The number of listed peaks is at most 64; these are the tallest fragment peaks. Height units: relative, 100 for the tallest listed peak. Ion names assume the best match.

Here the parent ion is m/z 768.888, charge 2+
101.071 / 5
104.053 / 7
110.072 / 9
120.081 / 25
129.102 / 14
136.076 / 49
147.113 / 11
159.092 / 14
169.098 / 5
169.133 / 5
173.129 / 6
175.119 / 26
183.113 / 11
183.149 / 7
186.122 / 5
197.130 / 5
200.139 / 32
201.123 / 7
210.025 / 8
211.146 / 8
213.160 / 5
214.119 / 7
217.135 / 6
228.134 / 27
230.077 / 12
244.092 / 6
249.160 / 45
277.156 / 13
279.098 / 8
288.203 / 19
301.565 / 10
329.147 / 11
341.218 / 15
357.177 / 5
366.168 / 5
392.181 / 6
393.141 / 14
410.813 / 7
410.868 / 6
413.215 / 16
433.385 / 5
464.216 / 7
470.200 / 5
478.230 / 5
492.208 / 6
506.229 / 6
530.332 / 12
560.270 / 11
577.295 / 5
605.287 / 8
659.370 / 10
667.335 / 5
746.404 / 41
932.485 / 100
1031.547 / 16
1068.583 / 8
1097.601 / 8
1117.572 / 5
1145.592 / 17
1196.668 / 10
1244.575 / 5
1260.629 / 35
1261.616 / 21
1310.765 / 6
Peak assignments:
y7	932.485
imm(Y)	136.076
a2	249.160
y6	746.404
y10	1260.629
y1	175.119
y2	288.203
y9	1145.592
y8	1031.547
imm(W)	159.092
internal-YDN	393.141
b2	277.156
y4	530.332
internal-DN	230.077
internal-DNV	329.147
y5	659.370
internal-YD	279.098
b5	605.287
internal-NV	214.119
internal-YDNV	492.208
b4	506.229
b3	392.181
a5	577.295
internal-NV-CO	186.122
a4	478.230
Best match: IYDNVWSELELR - high
PTMs: none; Monoisotopic mass: 1535.7620 Da; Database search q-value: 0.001; Source protein: Cytochrome P450 20A1 (DPMN_065810, A0A9D3YXV1); Measured neutral mass: 1535.761 Da; Termini: one end was not made by the enzyme; Residues the ladder does not order: I1-Y2, L9-E10

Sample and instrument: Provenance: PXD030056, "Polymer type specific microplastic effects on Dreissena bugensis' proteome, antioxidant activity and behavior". Sample: Dreissena rostriformis bugensis. Sample details: material: digestive gland. Proteolysis was carried out with trypsin. Recorded on Q Exactive HF-X.